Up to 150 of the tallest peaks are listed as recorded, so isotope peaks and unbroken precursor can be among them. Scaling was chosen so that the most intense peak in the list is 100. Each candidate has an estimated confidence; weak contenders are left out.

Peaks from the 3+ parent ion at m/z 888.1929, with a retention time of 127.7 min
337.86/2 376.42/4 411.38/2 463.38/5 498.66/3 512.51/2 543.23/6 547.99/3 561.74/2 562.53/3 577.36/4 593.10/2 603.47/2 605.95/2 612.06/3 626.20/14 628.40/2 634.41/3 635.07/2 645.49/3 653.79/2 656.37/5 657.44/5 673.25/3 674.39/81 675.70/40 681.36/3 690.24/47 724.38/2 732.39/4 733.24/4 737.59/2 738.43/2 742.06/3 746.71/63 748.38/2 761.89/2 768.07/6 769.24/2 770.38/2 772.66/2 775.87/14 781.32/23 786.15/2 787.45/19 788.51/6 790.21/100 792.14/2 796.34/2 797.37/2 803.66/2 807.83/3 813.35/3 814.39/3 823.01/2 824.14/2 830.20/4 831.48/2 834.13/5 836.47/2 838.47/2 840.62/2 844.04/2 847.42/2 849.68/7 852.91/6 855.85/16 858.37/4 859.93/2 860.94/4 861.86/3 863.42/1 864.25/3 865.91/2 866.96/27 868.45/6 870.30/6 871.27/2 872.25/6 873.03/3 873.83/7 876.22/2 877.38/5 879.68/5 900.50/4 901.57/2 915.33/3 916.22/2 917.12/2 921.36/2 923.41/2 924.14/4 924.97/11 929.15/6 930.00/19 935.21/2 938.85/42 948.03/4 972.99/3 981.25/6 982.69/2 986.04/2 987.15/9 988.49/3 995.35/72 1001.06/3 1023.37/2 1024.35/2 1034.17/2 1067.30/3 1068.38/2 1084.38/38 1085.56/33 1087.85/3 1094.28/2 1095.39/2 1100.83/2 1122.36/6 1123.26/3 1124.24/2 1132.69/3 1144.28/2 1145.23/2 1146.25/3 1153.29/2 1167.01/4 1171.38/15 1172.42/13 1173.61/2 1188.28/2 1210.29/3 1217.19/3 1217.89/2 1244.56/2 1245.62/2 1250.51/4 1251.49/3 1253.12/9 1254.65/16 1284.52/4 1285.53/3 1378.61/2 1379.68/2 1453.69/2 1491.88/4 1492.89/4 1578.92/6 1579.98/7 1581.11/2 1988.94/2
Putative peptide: [+229.1629]-TASRPAPLVQQLSPSLLPNSK[+229.1629] [0.99]
Formula: C113[13C]8H206N30[15N]2O34
Error: -0.5 ppm
Cleavages seen: 10 of 20
Observed mass: 2661.557 Da
Peak identities: 626.20 is b10^2 | 674.39 is y4 | 690.24 is b11^2 | 746.71 is b12^2 | 781.32 is b13-NH3^2 or b13-H2O^2 | 787.45 is y5 | 788.51 is y5 iso1 | 790.21 is b13^2 | 813.35 is b6 | 900.50 is y6 | 901.57 is y6 iso1 | 930.00 is b16-NH3^2 or b16-H2O^2 | 938.85 is b16^2 | 987.15 is y7 | 995.35 is b17^2 | 1084.38 is y8 | 1085.56 is y8 iso1 | 1122.36 is b9 | 1123.26 is b9 iso1 | 1171.38 is y9 | 1172.42 is y9 iso1 | 1250.51 is b10 | 1251.49 is b10 iso1 | 1284.52 is y10 | 1285.53 is y10 iso1 | 1378.61 is b11 | 1988.94 is b17

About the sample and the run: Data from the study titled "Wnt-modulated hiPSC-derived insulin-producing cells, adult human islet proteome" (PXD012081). Sample from Homo sapiens. The digestion used trypsin. MS instrument: Orbitrap Fusion | fragmentation: CID. Fragment m/z values are accurate only to about 0.5.